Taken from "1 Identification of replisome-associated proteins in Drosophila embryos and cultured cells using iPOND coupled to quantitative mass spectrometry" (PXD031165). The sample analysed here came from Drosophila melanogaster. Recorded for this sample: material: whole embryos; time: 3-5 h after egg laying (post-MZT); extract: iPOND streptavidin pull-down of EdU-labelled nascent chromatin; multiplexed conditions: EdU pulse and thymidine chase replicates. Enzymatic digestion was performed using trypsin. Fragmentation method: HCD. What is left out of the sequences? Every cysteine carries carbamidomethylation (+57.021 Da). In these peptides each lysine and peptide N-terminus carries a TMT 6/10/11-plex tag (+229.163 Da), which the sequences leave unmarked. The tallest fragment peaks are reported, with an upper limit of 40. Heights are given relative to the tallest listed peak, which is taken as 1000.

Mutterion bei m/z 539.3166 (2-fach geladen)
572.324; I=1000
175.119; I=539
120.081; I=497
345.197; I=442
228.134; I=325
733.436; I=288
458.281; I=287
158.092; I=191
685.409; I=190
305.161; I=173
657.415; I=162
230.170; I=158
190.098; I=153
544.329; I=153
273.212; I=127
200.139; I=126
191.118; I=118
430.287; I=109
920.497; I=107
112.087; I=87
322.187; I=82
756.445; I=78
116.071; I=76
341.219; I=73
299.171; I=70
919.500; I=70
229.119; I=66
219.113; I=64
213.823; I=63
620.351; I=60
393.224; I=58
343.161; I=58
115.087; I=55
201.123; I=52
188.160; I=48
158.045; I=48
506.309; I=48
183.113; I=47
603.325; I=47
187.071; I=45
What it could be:
1) DINIAFR, 0.99
PTMs: only the fixed ones
Molecular formula: C46[13C]4H81N12[15N]O13
Error: +0.5 ppm
Explained intensity: 84%
Backbone bonds with an ion: 6 of 6
From protein: Cullin-4A (Cul4, Q5BI50)
Location: 564-570
Protein's organism: Drosophila melanogaster
Neutral mass: 1076.619 Da
Order not shown by the fragments: none
Marked peaks:
175.119: y1+
322.187: y2+
393.224: y3+
506.309: y4+
620.351: y5+
733.436: y6+
345.197: b1+
458.281: b2+
572.324: b3+
685.409: b4+
756.445: b5+
158.092: y1-NH3+
305.161: y2-NH3+
603.325: y5-NH3+
430.287: a2+
544.329: a3+
657.415: a4+
191.118: int(AF-CO)
200.139: int(IN-CO)
219.113: int(AF)
228.134: int(IN)
299.171: int(NIA)
341.219: int(INI)
112.087: immonium R-NH3
120.081: immonium F
230.170: cleaved tag